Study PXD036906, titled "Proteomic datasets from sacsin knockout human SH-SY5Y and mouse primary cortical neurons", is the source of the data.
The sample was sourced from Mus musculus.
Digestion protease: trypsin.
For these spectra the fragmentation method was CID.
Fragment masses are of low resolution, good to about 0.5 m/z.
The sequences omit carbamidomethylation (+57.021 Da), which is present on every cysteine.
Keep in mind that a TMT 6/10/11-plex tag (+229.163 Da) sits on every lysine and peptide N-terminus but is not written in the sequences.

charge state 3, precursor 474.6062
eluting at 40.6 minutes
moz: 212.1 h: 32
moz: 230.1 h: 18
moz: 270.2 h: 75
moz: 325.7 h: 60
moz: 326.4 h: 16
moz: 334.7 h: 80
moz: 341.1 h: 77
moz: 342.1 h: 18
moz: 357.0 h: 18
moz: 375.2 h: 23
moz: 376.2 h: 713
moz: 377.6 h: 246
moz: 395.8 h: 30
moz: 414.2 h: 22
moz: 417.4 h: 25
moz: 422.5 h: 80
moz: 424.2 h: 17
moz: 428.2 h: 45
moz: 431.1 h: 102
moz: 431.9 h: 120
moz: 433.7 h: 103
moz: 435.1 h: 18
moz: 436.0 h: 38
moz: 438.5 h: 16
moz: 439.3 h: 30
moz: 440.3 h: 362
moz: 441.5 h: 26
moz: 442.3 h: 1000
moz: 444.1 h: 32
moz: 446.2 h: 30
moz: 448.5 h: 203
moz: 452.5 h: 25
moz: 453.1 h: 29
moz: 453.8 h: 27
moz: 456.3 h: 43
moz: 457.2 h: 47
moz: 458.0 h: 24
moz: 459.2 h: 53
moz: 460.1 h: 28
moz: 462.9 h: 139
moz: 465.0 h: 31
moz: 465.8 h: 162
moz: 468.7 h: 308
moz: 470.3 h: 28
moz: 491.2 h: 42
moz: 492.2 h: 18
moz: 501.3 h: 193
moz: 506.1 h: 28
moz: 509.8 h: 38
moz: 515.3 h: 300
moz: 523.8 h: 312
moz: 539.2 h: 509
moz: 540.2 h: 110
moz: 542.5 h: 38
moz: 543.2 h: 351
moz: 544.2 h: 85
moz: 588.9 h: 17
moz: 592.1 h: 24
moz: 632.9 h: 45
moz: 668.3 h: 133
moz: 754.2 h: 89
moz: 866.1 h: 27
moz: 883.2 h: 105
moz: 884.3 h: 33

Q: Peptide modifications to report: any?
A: None to report.

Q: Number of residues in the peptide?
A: A total of 8 residues.

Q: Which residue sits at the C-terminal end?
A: That is lysine (K).

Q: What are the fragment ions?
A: y1 376.2, y2 539.2, y3 668.3, y3^2 334.7, y5^2 440.3, b2 414.2, b3 543.2, b5 754.2, b5^2 377.6, b6 883.2, b6^2 442.3, b7^2 523.8, y5-H2O^2 431.1, p-H2O^3 468.7, y2 M+1 540.2, b3 M+1 544.2, b6 M+1 884.3

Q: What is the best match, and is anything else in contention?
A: AIEPNEYK (98%)

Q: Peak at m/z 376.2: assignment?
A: Ion y1 is the peak at m/z 376.2: the last residue (K), charge 1+.